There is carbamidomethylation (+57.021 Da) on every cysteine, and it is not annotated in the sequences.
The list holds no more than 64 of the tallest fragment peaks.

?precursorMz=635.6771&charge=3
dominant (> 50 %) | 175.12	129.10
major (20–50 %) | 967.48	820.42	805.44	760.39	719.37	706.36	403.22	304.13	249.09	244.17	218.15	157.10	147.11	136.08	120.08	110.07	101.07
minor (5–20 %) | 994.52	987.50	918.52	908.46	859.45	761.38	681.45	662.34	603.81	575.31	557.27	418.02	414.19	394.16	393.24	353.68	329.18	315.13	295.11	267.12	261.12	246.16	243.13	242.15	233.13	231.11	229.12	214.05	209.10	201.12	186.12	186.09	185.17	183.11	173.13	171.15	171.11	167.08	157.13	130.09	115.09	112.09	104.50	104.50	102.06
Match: VRHPSEVLQVGQEVEAK
Chance of being right: 99%
Next best: nothing close
Chemical formula: C82H137N25O27
Calculated mass: 1904.0116 Da
Precursor error: -1.1 ppm
Intensity explained: 44%
Cleavages seen: 9 of 16
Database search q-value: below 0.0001
Protein match: 30S ribosomal protein S1 (rpsA, A0ABR4RBB5)
Protein positions: 238-254
Organism: Bordetella bronchiseptica
Precursor neutral mass: 1904.009 Da
Peak assignments:
Q immonium	101.07
E immonium	102.06
H immonium	110.07
R-NH3 immonium	112.09
b2-NH3²⁺	120.08
y1-H2O	129.10
y1-NH3	130.09
y1	147.11
y2-NH3	201.12
y2	218.15
int. GQE	315.13
y3-H2O	329.18
b6²⁺	353.68
b3	393.24
b7²⁺	403.22
y5	575.31
b6	706.36
y7	760.39
b7	805.44
y8	859.45
b8	918.52
y9	987.50

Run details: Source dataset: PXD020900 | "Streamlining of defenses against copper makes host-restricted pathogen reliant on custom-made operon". Sampled organism(s): Bordetella bronchiseptica. Sample details: material: cells; medium: Stainer-Scholte medium. Protease: trypsin. Spectra were acquired on Q Exactive.